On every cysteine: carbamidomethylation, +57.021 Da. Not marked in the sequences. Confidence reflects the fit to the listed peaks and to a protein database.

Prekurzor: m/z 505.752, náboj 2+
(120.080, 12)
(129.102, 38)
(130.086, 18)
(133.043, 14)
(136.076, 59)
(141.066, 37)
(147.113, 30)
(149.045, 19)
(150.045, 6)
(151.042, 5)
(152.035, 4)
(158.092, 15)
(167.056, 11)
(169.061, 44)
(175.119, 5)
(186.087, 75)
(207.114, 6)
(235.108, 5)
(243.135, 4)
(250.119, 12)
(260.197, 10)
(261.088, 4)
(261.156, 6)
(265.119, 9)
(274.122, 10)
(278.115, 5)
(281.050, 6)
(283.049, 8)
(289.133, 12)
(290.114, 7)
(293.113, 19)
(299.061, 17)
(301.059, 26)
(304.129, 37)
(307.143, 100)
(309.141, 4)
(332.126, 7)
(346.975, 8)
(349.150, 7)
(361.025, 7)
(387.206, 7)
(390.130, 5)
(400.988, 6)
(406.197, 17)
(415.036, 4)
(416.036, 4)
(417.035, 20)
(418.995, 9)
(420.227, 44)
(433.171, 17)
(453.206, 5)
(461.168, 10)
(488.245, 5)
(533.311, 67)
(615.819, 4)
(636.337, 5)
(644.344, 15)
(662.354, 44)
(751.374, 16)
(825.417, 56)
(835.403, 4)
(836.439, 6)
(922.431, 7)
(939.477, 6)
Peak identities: 129.10 y1-H2O, 130.09 y1-NH3, 133.04 immonium C(cam), 136.08 immonium Y, 147.11 y1, 158.09 a2, 169.06 b2-NH3, 186.09 b2, 243.14 internal EL, 250.12 internal NY-CO, 265.12 internal YE-CO, 274.12 internal LC, 278.12 internal NY, 289.13 y2-H2O, 290.11 y2-NH3, 293.11 internal YE, 307.14 y2, 332.13 b3-NH3, 349.15 b3, 387.21 internal LLC, 406.20 internal YEL, 420.23 y3, 461.17 b4-NH3, 533.31 y4, 644.34 y5-H2O, 662.35 y5, 825.42 y6, 922.43 y7-NH3
Potential peptides:
1) ANYELLCK (99%)
Mods: only the fixed ones
Formula: C44H71N11O14S
Calculated mass: 1009.4903 Da
Matched intensity: 68%
Bond coverage: 6 of 7

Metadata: Sample source (organism): Dicentrarchus labrax. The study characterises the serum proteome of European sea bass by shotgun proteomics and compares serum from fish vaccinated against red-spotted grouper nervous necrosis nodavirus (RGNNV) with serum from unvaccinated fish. Serum proteins run briefly into SDS-PAGE, excised as a single band, trypsin digested; peptides separated by reverse-phase nanoLC (Vanquish Neo) and analysed label-free on an Orbitrap Exploris 480. Sample conditions: material: blood serum. Cleaved with trypsin. The instrument in this experiment was Orbitrap Exploris 480.